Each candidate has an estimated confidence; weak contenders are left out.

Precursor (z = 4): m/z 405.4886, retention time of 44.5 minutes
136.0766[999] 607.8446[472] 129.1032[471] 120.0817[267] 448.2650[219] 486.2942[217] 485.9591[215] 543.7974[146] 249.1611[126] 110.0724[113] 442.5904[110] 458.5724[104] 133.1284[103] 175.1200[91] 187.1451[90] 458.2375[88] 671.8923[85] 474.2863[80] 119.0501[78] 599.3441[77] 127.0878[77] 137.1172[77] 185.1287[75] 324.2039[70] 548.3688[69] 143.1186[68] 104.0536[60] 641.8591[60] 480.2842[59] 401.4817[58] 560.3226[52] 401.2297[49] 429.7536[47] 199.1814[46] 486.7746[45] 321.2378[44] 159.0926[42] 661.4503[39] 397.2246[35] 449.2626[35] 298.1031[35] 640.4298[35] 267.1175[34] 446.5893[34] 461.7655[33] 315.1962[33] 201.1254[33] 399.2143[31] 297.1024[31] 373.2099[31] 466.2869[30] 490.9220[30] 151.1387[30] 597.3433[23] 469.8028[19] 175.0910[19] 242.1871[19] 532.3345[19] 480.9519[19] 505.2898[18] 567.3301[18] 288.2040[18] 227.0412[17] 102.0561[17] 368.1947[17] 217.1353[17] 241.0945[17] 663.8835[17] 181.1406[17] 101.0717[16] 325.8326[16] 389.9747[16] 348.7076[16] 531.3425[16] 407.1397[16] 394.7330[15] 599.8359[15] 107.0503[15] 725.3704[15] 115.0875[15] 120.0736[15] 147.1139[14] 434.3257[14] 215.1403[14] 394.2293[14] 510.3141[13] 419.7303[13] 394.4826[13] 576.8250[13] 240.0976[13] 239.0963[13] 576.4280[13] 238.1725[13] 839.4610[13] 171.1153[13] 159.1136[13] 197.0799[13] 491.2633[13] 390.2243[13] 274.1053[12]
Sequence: YLKKNNLRDWLR
Posterior probability: 0.99
Next best: none in contention
Modifications: none
Monoisotopic mass: 1617.9103 Da
Measured neutral mass: 1617.925 Da
Peak assignments: imm(Y) at 136.08, y9^2 at 607.84, y10^3 at 448.27, y11^3 iso1 at 486.29, y11^3 at 485.96, y8^2 at 543.80, a2 at 249.16, y1 at 175.12, y10^2 at 671.89, y3 at 474.29, precursor-NH3^4 iso1 at 401.48, precursor-NH3^4 at 401.23, y6^2 at 429.75, y7^2 at 486.77, imm(W) at 159.09, b5-H2O^2 at 315.20, y5^2 at 373.21, internal LK at 242.19, y2 at 288.20

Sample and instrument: Sampled organism(s): Homo sapiens. Recorded for this sample: extract: whole proteome; method: triplex SILAC (light/medium/heavy), basic reversed-phase fractionation, Q Exactive; silac mix: light DMSO, medium lenalidomide 1 uM, heavy lenalidomide 10 uM; fraction: 24. Protein digestion was performed with trypsin. The spectra were recorded with HCD fragmentation.